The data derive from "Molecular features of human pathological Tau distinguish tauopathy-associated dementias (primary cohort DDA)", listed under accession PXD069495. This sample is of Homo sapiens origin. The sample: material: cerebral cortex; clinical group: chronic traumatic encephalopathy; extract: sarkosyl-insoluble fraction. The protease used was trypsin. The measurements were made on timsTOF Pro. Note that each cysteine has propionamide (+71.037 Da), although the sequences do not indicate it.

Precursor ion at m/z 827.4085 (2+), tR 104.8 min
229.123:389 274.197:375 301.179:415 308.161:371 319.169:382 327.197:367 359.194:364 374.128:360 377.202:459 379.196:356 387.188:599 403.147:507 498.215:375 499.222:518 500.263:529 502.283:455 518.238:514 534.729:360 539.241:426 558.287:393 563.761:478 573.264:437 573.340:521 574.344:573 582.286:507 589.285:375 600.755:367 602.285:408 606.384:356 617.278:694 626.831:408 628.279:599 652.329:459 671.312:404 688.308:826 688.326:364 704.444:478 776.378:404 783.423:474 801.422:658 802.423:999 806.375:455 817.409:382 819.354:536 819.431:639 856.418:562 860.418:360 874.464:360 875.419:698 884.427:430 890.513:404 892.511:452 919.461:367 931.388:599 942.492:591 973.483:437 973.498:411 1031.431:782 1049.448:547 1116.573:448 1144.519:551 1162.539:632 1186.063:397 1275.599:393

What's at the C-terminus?
Phenylalanine, symbol F.

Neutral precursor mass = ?
The calculation (m/z − 1.00728) × 2 returns 1652.802 Da.

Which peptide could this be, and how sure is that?
GSELETAMETLINVF
Estimated confidence: 0.99

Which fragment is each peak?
[(688.308, "b7"), (1031.431, "b10-H2O"), (617.278, "b6"), (1162.539, "b11"), (387.188, "b4"), (1144.519, "b11-H2O"), (1049.448, "b10"), (819.354, "b8"), (1275.599, "b12"), (498.215, "b5-H2O"), (589.285, "a6"), (359.194, "a4"), (379.196, "y3")]

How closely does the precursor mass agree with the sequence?
With a calculated m/z of 827.4056, the error comes to +3.4 ppm.

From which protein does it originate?
Protein S100-A1 (S100A1, P23297), residues 2 to 16.

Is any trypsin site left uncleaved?
None.